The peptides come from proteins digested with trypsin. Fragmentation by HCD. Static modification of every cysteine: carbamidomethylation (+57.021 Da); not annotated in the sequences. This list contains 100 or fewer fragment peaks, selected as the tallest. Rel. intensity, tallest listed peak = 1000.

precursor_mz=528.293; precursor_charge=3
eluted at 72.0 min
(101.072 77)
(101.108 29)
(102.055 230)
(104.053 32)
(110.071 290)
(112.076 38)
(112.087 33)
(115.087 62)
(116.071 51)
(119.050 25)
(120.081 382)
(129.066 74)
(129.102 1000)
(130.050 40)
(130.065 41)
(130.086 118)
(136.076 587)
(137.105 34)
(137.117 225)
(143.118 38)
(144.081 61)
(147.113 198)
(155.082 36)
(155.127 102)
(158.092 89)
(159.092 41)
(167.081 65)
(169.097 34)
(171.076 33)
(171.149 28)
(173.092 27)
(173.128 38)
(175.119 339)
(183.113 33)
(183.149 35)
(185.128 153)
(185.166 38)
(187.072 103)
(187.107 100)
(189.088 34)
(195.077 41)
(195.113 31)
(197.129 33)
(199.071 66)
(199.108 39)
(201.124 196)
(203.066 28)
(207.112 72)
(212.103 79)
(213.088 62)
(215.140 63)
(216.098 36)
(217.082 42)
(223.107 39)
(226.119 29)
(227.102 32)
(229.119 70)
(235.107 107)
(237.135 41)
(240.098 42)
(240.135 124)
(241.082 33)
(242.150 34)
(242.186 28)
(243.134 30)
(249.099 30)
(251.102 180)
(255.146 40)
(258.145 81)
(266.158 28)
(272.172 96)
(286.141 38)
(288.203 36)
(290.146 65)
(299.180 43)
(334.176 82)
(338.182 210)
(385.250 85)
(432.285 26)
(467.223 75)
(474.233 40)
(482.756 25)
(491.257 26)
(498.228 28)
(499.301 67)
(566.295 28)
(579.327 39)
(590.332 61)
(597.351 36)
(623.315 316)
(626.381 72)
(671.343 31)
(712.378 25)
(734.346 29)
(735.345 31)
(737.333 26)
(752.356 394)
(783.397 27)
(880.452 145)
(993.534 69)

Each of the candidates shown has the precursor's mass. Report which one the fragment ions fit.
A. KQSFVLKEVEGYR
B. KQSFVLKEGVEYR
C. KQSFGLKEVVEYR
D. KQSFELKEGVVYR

Option B, KQSFVLKEGVEYR.

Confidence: firm, 99%
Annotated peaks: 101.072 [imm. Q], 101.108 [a1], 102.055 [imm. E], 112.087 [imm. R-NH3], 120.081 [b2-H2O²⁺], 136.076 [imm. Y], 158.092 [y1-NH3], 175.119 [y1], 240.135 [b2-NH3], 286.141 [internal-EGV], 334.176 [internal-SFV], 338.182 [y2], 467.223 [y3], 474.233 [b4-NH3], 491.257 [b4], 566.295 [y4], 590.332 [b5], 623.315 [y5], 734.346 [y6-H2O], 752.356 [y6], 880.452 [y7], 993.534 [y8]